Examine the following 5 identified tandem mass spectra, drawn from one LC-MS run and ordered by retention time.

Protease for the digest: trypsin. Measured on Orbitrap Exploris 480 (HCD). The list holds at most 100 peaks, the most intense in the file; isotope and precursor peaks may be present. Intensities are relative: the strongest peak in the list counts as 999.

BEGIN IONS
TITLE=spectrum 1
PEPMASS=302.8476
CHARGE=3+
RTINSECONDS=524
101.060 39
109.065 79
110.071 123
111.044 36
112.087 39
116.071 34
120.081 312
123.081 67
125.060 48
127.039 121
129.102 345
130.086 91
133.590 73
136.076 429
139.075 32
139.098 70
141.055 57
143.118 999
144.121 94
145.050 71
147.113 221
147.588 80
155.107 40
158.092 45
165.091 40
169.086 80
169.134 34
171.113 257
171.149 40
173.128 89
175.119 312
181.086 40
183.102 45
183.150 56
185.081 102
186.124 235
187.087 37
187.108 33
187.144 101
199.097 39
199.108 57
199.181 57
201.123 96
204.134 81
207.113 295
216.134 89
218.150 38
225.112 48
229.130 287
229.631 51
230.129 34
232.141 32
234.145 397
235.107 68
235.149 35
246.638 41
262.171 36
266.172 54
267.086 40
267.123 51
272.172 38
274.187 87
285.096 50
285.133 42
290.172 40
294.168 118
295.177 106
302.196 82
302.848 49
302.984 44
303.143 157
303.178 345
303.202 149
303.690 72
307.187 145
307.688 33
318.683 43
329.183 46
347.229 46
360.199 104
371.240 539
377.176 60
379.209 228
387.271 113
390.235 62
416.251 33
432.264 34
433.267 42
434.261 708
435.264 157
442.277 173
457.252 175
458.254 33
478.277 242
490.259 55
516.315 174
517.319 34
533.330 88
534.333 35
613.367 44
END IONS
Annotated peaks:
ion	m/z
y1	175.119
y4	516.315
y5^2+	307.187
H immonium	110.071
b2	294.168
y3	387.271
y2	274.187
b2^2+	147.588
a2	266.172
p^3+	302.848
y1-17	158.092
y5	613.367
R-17 immonium	112.087
y4 isotope	517.319
y5^2+ isotope	307.688
b3-18^2+	187.108
b2-17^2+	139.075
Interpretation: RHPELVR
Estimated probability: 0.90
Competing matches: none
Theoretical neutral mass: 905.5195 Da
Mass error: +1.6 ppm
Matched intensity: 13%

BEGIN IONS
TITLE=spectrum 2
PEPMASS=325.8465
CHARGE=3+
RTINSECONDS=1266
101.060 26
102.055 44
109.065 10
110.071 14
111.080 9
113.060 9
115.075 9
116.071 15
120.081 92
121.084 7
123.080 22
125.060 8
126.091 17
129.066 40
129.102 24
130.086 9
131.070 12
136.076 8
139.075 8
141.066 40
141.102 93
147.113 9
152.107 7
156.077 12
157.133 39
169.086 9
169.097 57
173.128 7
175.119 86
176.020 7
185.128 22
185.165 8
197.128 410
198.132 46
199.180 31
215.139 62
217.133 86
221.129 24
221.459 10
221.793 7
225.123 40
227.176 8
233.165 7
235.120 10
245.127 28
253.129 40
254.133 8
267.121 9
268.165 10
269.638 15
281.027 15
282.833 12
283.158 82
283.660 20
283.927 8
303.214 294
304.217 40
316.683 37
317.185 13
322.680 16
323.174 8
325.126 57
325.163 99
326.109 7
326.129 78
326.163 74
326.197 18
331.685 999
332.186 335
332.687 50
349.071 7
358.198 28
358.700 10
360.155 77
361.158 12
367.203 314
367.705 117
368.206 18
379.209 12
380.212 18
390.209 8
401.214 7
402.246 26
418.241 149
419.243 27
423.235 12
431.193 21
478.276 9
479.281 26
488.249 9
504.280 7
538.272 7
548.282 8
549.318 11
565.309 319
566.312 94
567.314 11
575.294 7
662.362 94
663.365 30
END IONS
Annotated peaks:
ion	m/z
y5^2+	331.685
y5^2+ isotope	332.186
y4	565.309
y6^2+	367.203
y2	303.214
y3	418.241
y6^2+ isotope	367.705
y4 isotope	566.312
y5	662.362
int. AP-28	141.102
F immonium	120.081
y1	175.119
int. PF-28	217.133
y4^2+	283.158
int. PFD	360.155
a2	215.139
int. AP	169.097
y5^2+ 2nd isotope	332.687
a1	102.055
b2-18	225.123
y2 isotope	304.217
int. LA-28	157.133
y5 isotope	663.365
int. PF	245.127
y6-18^2+	358.198
y3 isotope	419.243
int. LA	185.128
int. APFD	431.193
y4^2+ isotope	283.660
y6^2+ 2nd isotope	368.206
y5-18^2+	322.680
int. PFD isotope	361.158
y7^3+	282.833
y4 2nd isotope	567.314
y6-18^2+ isotope	358.700
y5^3+	221.459
int. PFDK	488.249
y4-17	548.282
y5-17^2+	323.174
b7^2+	401.214
F immonium isotope	121.084
y5^3+ isotope	221.793
Interpretation: ELAPFDKR
Estimated probability: 0.99
Competing matches: none
Theoretical neutral mass: 974.5185 Da
Mass error: -0.9 ppm
Matched intensity: 72%

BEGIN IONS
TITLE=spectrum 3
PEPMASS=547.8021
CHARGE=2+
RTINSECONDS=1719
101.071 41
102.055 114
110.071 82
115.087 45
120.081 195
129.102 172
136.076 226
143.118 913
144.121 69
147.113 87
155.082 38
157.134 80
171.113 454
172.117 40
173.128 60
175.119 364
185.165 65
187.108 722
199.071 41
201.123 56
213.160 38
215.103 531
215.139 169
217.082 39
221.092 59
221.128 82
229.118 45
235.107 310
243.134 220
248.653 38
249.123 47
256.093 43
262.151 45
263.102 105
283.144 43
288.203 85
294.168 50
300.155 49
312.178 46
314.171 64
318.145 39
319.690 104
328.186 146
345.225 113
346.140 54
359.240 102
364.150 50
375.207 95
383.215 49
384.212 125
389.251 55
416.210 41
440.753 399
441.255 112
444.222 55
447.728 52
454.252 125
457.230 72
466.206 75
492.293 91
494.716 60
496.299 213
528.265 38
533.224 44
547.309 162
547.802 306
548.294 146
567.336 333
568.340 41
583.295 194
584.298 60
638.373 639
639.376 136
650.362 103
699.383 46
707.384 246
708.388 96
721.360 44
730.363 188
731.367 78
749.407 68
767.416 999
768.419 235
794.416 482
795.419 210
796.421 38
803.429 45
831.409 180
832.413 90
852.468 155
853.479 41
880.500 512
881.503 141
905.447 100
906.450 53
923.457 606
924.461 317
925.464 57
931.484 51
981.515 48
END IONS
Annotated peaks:
ion	m/z
y7	767.416
a2	187.108
y6	638.373
b2	215.103
y8	880.500
y8^2+	440.753
y1	175.119
y5	567.336
p^2+	547.802
y7 isotope	768.419
int. IE	243.134
y4	496.299
int. IE-28	215.139
b3	328.186
y8 isotope	881.503
y6 isotope	639.376
y7^2+	384.212
E immonium	102.055
y8^2+ isotope	441.255
y6^2+	319.690
y3	359.240
y7-18^2+	375.207
y2	288.203
H immonium	110.071
b4	457.230
y7-18	749.407
int. VI-28	185.165
int. IEA	314.171
y5 isotope	568.340
int. VI	213.160
b5	528.265
Interpretation: DVIEAAHALR
Estimated probability: 0.99
Competing matches: none
Theoretical neutral mass: 1093.5880 Da
Mass error: +1.5 ppm
Matched intensity: 47%

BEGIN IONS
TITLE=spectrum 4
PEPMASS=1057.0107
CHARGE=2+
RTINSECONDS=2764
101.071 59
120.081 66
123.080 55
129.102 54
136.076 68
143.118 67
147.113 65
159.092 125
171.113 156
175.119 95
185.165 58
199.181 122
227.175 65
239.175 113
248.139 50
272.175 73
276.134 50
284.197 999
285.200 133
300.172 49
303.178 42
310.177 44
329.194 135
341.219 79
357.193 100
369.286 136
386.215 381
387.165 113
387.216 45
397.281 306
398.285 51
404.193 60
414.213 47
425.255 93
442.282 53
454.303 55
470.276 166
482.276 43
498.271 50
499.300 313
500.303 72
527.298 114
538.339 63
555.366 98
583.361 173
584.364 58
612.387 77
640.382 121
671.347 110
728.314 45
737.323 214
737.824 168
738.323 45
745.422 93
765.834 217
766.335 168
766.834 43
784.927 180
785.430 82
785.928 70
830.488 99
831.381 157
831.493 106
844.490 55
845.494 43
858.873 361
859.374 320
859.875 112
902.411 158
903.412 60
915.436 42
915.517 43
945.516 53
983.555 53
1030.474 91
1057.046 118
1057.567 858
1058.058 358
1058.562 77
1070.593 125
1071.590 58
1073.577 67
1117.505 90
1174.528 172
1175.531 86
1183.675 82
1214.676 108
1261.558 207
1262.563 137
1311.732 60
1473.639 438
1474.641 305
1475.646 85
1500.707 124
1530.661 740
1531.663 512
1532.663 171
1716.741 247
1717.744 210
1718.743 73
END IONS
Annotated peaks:
ion	m/z
b3	284.197
y16	1530.661
y16 isotope	1531.663
y15	1473.639
y4	386.215
y17^2+	858.873
y17^2+ isotope	859.374
y5	499.300
b4	397.281
y15 isotope	1474.641
y17	1716.741
y16^2+	765.834
y15^2+	737.323
y17 isotope	1717.744
y13	1261.558
b5	583.361
y12	1174.528
y16 2nd isotope	1532.663
y15^2+ isotope	737.824
y16^2+ isotope	766.335
int. LIWG	470.276
y9	902.411
y8	831.381
b2	171.113
y13 isotope	1262.563
a4	369.286
y3	329.194
b3 isotope	285.200
W immonium	159.092
int. LL-28	199.181
b6	640.382
y17^2+ 2nd isotope	859.875
y7	671.347
int. IWG	357.193
a5	555.366
y1	175.119
y10	1030.474
y11	1117.505
y12 isotope	1175.531
y15 2nd isotope	1475.646
a6	612.387
int. IW-28	272.175
y17 2nd isotope	1718.743
y5 isotope	500.303
a2	143.118
int. LL	227.175
y9 isotope	903.412
Q immonium	101.071
b5 isotope	584.364
b4 isotope	398.285
int. IW	300.172
y15^2+ 2nd isotope	738.323
y4 isotope	387.216
y15-18^2+	728.314
y16^2+ 2nd isotope	766.834
y5-17	482.276
Interpretation: GLLIWGPDSGSQAC[Carbamidomethyl]GDIGPGR
Estimated probability: 0.99
Competing matches: none
Theoretical neutral mass: 2112.0058 Da
Mass error: +0.5 ppm
Matched intensity: 70%

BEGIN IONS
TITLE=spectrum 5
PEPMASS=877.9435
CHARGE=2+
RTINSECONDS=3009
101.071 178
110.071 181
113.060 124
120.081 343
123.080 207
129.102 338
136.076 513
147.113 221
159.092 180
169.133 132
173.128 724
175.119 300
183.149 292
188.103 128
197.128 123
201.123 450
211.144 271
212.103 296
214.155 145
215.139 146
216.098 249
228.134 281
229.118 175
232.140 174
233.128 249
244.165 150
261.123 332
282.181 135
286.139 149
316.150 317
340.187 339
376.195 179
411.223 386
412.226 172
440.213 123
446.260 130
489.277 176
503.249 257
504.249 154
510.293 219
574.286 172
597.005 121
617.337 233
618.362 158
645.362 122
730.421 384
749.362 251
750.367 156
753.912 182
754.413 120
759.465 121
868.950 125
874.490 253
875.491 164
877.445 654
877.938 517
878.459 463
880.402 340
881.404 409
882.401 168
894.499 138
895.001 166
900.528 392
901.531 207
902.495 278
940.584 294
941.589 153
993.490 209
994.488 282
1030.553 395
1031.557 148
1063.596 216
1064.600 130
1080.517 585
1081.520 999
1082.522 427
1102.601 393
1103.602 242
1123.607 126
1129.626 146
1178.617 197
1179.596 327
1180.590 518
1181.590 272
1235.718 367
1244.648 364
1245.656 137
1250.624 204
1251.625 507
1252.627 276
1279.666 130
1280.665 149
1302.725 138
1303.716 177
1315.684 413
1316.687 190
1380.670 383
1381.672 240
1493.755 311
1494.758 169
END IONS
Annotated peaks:
ion	m/z
y12	1315.684
y9	1030.553
y11	1244.648
y1	175.119
b2	212.103
y8	902.495
y12 isotope	1316.687
Q immonium	101.071
y2	232.140
y9 isotope	1031.557
y10	1129.626
y11 isotope	1245.656
p-18^2+	868.950
b4	440.213
Interpretation: NPDLADVQSLEELVGR
Estimated probability: 0.90
Competing matches: none
Theoretical neutral mass: 1753.8846 Da
Mass error: -6.9 ppm
Matched intensity: 13%
Organism: Streptomyces albidoflavus